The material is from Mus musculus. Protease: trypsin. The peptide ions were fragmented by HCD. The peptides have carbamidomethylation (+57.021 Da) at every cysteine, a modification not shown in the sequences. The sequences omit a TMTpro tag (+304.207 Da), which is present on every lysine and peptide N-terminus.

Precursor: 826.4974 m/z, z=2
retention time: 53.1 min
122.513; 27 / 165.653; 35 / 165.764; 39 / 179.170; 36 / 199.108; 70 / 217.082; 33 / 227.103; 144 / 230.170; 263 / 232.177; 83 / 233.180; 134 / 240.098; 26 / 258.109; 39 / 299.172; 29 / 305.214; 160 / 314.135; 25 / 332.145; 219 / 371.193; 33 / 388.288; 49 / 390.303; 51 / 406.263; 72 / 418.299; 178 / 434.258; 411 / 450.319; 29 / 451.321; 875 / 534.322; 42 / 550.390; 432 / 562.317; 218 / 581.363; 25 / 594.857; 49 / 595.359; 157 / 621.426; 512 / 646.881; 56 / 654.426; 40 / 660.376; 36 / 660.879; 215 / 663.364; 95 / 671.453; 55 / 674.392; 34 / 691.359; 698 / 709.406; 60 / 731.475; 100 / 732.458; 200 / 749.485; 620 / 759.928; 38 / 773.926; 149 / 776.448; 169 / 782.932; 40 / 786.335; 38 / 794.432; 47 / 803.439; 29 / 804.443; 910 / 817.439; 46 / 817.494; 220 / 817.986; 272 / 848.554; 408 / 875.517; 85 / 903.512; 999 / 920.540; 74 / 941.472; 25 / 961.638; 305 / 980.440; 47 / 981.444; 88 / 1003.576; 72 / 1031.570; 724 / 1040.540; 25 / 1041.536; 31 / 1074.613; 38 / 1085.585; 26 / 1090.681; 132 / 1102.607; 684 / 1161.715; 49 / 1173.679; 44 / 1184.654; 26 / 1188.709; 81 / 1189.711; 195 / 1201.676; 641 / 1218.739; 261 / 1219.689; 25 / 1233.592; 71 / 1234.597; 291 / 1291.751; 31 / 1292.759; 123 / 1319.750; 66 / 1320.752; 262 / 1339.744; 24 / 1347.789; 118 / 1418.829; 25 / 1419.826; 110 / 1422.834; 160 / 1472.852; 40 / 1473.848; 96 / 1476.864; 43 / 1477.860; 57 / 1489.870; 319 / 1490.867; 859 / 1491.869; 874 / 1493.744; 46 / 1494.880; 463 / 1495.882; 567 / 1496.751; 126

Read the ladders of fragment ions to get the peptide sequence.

For precursor m/z 826.4974 and charge 2+: neutral mass 1650.980 Da.

y series | from C-terminus | start H2O + H+ (19.018):
y1 451.321: +432.303 = K(+304.21)
y2 550.390: +99.069 = V
y3 621.426: +71.036 = A
y4 749.485: +128.059 = Q
y5 848.554: +99.069 = V
y6 961.638: +113.084 = L/I
y7 1090.681: +129.043 = E
y8 1218.739: +128.058 = Q
From the end of the y ladder to the whole peptide (MH+): 433.25 = E with the terminal +304.21

Here is the b series, read from the N-terminus and starting from a proton (1.007):
b1 434.258: +433.251 = E with the terminal +304.21
b2 562.317: +128.059 = Q
b3 691.359: +129.042 = E
b4 804.443: +113.084 = L/I
b5 903.512: +99.069 = V
b6 1031.570: +128.058 = Q
b7 1102.607: +71.037 = A
b8 1201.676: +99.069 = V
Gap between the last b ion and the whole peptide (MH+, less water): 432.30 = K(+304.21)

The peptide EQELVQAVK is the match, with a theoretical mass of 1650.980 Da. These steps cannot tell L from I.

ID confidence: secure, 99%
Labelled peaks: y1 (451.321), y2 (550.390), y3 (621.426), y4 (749.485), y5 (848.554), y6 (961.638), y7 (1090.681), y8 (1218.739), b1 (434.258), b2 (562.317), b3 (691.359), b4 (804.443), b5 (903.512), b6 (1031.570), b7 (1102.607), b8 (1201.676), y4-H2O (731.475), y4-NH3 (732.458), b7-NH3 (1085.585), b8-NH3 (1184.654), a1 (406.263), a2 (534.322), a3 (663.364), a4 (776.448), a5 (875.517), a6 (1003.576), a7 (1074.613), a8 (1173.679), parent-H2O^2 (817.494), parent-NH3^2 (817.986), int(QE-H2O) (240.098), int(QE) (258.109), int(VQA) (299.172), int(QEL) (371.193), intact tag (305.214)